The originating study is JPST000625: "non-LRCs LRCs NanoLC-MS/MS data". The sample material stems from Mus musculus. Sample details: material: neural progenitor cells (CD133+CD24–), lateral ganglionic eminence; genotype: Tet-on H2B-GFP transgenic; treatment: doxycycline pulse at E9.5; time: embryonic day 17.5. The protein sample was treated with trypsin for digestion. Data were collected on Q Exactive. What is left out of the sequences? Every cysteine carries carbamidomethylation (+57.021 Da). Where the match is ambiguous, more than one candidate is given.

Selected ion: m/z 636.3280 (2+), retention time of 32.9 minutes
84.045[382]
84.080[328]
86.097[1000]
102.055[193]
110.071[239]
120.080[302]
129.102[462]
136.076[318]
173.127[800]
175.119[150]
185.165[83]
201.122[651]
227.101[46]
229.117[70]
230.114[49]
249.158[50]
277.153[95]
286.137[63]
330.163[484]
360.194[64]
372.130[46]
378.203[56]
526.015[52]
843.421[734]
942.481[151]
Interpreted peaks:
- 175.119: y1
- 843.421: y7
- 942.481: y8
- 201.122: b2
- 330.163: b3
- 173.127: a2
- 227.101: int(PE)
- 229.117: int(VE)
- 84.045: imm(E-H2O)
- 102.055: imm(E)
Ranked matches: {"TVEVPEDEVVR": 0.90}
Formula: C54H90N14O21
Theoretical neutral mass: 1270.6405 Da
Mass error: +0.7 ppm
Matched intensity: 53%
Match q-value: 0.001
Neutral mass: 1270.641 Da